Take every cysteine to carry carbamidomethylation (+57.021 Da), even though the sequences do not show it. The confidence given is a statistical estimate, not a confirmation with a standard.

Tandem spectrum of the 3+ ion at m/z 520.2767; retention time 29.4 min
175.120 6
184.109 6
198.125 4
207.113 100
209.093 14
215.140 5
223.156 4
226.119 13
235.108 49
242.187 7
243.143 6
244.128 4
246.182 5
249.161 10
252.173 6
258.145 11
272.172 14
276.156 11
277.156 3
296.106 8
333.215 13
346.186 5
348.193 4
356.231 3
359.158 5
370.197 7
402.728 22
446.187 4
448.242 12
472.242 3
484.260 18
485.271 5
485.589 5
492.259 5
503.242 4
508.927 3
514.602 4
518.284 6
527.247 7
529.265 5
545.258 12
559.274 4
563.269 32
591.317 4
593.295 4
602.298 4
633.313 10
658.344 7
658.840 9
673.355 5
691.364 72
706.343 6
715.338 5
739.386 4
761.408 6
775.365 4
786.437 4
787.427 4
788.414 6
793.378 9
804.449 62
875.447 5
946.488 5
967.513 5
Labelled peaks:
ion	m/z
y2	276.16
y4	518.28
y5	633.31
y6	761.41
y7	875.45
y8	946.49
y10(2+)	602.30
y11(2+)	658.84
b2	243.14
b3	356.23
b4	485.27
y2-18	258.15
y9-17(2+)	529.27
y10-18(2+)	593.30
b2-17	226.12
precursor-17(3+)	514.60
Rank 1: NKLEQANKDLEEK
Posterior probability: 90%
Mods: none | Monoisotopic mass: 1557.7999 Da | Mass error: +5.4 ppm | Intensity explained: 15% | Bond coverage: 9 of 12 | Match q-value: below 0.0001 | Species: Bombyx mori | Observed mass: 1557.808 Da | Order taken from the database: N1-K2, L10-E11, E12-K13

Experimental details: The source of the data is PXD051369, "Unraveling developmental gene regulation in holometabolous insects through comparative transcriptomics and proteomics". The sample analysed here came from Bombyx mori. Developmental time course of the silkworm Bombyx mori covering egg, larval, pupal and adult stages, profiled by paired proteomics and 3' RNA-seq from the same whole-animal samples. Five pooled replicates per timepoint were measured by label-free single-shot proteomics to characterise stage-specific protein dynamics and compare them with transcripts and with Drosophila melanogaster. Sample details: material: whole animal; time: pupa, day 3 post-pupation; stage: pupa. The digesting enzyme was trypsin. Data were collected with HCD fragmentation on Orbitrap Exploris 480.